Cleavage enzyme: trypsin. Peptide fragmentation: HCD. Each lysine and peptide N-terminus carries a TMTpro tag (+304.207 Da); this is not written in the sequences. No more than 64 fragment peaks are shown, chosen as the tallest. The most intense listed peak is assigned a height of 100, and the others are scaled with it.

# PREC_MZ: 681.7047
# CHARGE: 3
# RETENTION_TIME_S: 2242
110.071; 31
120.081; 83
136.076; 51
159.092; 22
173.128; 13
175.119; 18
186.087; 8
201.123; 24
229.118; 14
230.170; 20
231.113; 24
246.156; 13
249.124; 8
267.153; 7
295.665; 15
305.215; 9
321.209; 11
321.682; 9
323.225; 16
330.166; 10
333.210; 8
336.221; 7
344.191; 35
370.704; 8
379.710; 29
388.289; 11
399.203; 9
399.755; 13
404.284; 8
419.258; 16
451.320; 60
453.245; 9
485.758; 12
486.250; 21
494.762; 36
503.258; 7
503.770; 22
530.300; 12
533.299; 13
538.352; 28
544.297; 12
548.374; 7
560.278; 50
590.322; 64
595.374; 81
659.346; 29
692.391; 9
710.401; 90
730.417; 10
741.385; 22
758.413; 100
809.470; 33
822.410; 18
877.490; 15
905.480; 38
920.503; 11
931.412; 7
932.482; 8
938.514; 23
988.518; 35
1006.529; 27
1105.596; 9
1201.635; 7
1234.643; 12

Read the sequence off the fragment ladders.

With a charge of 3+, the precursor at m/z 681.7047 amounts to 2042.092 Da as a neutral molecule.

Reading from the C-terminal end, the y series starts at water plus a proton (19.018):
y1 451.320: +432.302 = K(+304.21)
y2 538.352: +87.032 = S
y3 595.374: +57.022 = G
y4 710.401: +115.027 = D
y5 809.470: +99.069 = V
y6 938.514: +129.044 = E
Interval from the last y ion to the full peptide (MH+): 1104.59 = a gap, left open

b series | from N-terminus | start H+ (1.007):
b1 419.258: +418.251 = N with the terminal +304.21
b2 533.299: +114.041 = N
b3 590.322: +57.023 = G
b5 758.413: +168.091 = a gap that may be A + P (this step gives no order)
b6 905.480: +147.067 = F
b7 1006.529: +101.049 = T
b8 1105.596: +99.067 = V
b9 1234.643: +129.047 = E

Partial sequence: NNG<gap 168.091>FTVEVDGSK.

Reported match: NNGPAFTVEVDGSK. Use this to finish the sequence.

168.091: PA, 168.090 by calculation
The whole peptide comes to 2042.093 Da, against 2042.092 measured.

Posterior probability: 99%
Fragment matches: {"120.081": "imm(F)", "173.128": "int(TV-CO)", "201.123": "int(TV)", "229.118": "int(VE)", "231.113": "int(FT-H2O)", "249.124": "int(FT)", "305.215": "whole tag", "330.166": "int(TVE)", "419.258": "b1", "451.320": "y1", "533.299": "b2", "538.352": "y2", "590.322": "b3", "595.374": "y3", "692.391": "y4-H2O", "710.401": "y4", "730.417": "a5", "741.385": "b5-NH3", "758.413": "b5", "809.470": "y5", "877.490": "a6", "905.480": "b6", "920.503": "y6-H2O", "938.514": "y6", "988.518": "b7-H2O", "1006.529": "b7", "1105.596": "b8", "1234.643": "b9"}